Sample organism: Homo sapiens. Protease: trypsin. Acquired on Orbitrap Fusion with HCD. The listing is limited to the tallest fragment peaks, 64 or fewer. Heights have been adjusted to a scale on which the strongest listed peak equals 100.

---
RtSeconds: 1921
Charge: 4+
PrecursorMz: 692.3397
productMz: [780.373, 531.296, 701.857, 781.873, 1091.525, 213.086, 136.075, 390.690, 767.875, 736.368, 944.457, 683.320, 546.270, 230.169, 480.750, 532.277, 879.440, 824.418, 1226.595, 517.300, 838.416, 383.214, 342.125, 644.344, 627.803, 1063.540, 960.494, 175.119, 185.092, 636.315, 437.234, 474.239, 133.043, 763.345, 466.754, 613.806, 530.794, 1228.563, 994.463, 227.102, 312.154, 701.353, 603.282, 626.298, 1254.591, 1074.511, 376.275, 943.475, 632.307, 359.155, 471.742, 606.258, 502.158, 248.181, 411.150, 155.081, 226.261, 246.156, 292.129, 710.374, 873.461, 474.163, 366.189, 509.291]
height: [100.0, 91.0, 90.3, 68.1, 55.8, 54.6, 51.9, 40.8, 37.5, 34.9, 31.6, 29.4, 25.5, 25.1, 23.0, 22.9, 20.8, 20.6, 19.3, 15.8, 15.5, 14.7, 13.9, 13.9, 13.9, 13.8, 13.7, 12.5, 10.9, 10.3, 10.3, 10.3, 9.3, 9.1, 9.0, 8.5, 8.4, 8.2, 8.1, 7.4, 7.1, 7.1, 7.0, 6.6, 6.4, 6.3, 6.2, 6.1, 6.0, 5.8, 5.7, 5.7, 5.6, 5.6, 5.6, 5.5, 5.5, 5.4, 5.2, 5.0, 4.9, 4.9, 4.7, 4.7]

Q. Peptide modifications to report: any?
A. Yes. On the peptide: a TMT 6/10/11-plex tag on the N-terminus, a TMT 6/10/11-plex tag on K5 and carbamidomethylation on C9.

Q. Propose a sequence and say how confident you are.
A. (tmt)-EDETK(tmt)PEDC(cam)IPDVPGNEHAR (prob. 0.99)

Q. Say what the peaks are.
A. 133.043 imm C(cam) | 155.081 int. PG | 175.119 y1+ | 185.092 int. PD-CO | 213.086 int. PD | 227.102 int. PE | 230.169 tag ion | 246.156 y2+ | 312.154 int. PDV | 366.189 y3-NH3+ | 383.214 y3+ | 390.690 y7++ | 474.239 b2+ | 502.158 int. PEDC(cam) | 531.296 b5++ | 603.282 b3+ | 606.258 int. PGNEHA | 626.298 y5+ | 644.344 b7++ | 683.320 y6+ | 701.857 b8++ | 763.345 y7-NH3+ | 780.373 y7+ | 781.873 b9++ | 838.416 b10++ | 879.440 y8+ | 944.457 b12++ | 994.463 y9+ | 1091.525 y10+

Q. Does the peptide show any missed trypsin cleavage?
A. No.

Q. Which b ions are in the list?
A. b2, b3, b5, b7, b8, b9, b10 and b12.

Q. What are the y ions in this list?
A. y1, y2, y3, y5, y6, y7, y8, y9 and y10.

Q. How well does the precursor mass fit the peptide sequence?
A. The calculated m/z is 692.3406, so the error is -1.3 ppm.